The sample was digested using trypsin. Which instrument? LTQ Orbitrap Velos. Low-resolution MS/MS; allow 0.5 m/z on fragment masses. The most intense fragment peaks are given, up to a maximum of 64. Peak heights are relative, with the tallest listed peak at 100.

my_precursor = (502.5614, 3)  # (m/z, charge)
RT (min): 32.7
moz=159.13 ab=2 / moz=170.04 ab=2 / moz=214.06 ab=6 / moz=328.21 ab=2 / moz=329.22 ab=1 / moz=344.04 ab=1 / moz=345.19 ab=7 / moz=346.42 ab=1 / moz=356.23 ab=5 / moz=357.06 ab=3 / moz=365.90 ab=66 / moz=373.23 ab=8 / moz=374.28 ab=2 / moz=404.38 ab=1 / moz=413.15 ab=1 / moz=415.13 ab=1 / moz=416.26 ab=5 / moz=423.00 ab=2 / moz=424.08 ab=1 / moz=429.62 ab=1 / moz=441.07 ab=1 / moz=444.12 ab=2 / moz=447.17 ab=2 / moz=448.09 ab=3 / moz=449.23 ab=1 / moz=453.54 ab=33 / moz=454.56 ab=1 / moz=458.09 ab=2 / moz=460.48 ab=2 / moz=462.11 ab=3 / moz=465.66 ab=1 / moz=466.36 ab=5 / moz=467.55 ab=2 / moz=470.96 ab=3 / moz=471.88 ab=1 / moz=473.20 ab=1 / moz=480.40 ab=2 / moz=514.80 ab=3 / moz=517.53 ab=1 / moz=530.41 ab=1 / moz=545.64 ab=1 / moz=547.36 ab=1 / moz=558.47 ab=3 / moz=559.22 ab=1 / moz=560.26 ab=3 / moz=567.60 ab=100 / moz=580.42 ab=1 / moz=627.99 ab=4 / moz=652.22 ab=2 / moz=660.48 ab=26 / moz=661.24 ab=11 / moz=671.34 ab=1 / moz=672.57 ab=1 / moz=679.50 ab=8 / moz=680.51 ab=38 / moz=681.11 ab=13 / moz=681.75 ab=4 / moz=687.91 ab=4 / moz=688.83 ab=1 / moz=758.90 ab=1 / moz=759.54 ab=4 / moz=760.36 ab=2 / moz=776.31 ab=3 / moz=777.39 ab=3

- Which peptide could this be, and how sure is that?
  WWC[Propionamide]NDGRTPGSR (high, 90%)

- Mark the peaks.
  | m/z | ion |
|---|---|
| 416.26 | y4 |
| 365.90 | y7 2+ |
| 567.60 | y10 2+ |
| 660.48 | y11 2+ |
| 373.23 | b2 |
| 776.31 | b5 |
| 345.19 | a2 |
| 374.28 | b2 13C |